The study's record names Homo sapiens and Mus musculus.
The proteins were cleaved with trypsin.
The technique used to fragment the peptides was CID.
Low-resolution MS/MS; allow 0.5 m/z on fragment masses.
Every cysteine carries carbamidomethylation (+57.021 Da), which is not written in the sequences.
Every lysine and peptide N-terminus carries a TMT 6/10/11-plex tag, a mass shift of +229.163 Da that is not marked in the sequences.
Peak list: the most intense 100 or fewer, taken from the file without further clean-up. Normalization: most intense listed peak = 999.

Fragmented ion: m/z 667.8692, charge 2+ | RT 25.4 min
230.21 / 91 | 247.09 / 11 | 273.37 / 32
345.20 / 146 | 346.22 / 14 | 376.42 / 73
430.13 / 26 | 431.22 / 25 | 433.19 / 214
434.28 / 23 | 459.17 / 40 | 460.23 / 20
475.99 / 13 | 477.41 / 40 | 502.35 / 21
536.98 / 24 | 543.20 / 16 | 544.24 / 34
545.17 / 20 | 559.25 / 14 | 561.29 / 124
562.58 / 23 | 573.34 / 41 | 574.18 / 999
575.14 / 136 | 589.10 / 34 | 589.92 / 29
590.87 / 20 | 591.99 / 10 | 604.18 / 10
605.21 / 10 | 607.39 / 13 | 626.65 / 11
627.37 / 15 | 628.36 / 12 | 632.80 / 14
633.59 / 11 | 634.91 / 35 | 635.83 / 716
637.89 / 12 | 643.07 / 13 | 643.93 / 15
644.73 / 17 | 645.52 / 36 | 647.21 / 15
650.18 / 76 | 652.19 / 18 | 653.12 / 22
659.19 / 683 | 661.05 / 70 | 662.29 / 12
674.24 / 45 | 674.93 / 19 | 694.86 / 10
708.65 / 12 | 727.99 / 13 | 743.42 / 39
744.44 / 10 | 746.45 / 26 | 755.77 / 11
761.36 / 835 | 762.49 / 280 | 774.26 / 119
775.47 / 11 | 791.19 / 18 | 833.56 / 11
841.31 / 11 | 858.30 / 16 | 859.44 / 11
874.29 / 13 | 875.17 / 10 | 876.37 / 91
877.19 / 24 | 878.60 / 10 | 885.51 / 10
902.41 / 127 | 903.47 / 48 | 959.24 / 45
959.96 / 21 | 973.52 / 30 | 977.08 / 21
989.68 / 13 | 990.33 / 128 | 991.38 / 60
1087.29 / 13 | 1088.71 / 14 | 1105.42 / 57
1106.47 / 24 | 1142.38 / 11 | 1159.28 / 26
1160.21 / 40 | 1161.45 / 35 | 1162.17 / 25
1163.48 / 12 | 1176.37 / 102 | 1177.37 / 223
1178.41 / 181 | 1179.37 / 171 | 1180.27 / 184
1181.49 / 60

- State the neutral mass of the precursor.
  1333.724 Da, which is the difference m/z − 1.00728 multiplied by 2.

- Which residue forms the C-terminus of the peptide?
  K = lysine.

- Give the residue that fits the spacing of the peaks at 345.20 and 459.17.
  gap=113.97; residue=asparagine (N); residue mass=114.04

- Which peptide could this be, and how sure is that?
  DNDSLQGK [0.99]

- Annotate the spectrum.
  y2	433.19
y3	561.29
y5	761.36
y6	876.37
y7	990.33
b1	345.20
b2	459.17
b3	574.18
b5	774.26
b6	902.41
b7	959.24
y3-NH3	544.24
y5-H2O	743.42
p-H2O++	659.19
y2 isotope	434.28
b3 isotope	575.14
y5-H2O isotope	744.44
y5 isotope	762.49
y6 isotope	877.19
b6 isotope	903.47
y7 isotope	991.38